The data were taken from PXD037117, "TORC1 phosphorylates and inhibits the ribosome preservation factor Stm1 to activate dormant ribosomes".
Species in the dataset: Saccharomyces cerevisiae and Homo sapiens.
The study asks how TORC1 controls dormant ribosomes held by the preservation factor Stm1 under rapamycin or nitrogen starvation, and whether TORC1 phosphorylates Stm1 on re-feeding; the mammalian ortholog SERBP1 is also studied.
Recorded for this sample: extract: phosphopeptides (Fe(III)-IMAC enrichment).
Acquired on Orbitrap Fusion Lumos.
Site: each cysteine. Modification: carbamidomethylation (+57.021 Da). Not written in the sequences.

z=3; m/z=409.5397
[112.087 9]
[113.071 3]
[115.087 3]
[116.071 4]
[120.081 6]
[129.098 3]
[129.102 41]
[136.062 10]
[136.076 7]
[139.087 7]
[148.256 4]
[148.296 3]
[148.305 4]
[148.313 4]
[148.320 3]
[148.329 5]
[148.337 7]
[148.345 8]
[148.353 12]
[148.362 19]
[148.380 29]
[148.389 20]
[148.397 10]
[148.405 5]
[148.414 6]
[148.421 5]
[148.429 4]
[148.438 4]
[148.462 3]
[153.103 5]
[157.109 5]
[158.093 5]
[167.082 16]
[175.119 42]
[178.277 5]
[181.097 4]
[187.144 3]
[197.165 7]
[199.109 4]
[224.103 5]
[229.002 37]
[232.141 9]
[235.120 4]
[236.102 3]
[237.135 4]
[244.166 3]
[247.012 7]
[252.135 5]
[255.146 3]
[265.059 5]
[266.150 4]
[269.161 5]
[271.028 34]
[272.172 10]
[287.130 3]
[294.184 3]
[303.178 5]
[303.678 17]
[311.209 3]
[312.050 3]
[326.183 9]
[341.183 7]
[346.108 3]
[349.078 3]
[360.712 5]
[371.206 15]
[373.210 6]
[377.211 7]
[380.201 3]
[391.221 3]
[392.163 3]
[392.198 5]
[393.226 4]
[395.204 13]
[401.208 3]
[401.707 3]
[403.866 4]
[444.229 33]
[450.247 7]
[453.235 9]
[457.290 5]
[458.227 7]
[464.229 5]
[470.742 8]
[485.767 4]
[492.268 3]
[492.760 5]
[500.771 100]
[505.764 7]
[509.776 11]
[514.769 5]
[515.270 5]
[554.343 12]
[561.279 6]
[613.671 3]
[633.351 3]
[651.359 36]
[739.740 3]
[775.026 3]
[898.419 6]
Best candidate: KLS[+79.9663]PDRFQR
Match confidence: very high, 99%
Mods: phosphorylation on S3 | Formula: C50H84N17O17P | Calculated monoisotopic mass: 1225.5969 Da | Precursor error: +0.3 ppm
Interpreted peaks: 112.087 imm R-NH3; 120.081 imm F; 157.109 y1-H2O; 158.093 y1-NH3; 175.119 y1; 303.178 y2; 303.678 y4(2+); 311.209 b3-H3PO4; 392.163 b3-NH3; 401.208 y6-NH3(2+); 403.866 parent-NH3(3+); 444.229 y7-H3PO4(2+); 450.247 y3; 500.771 y8-H3PO4(2+)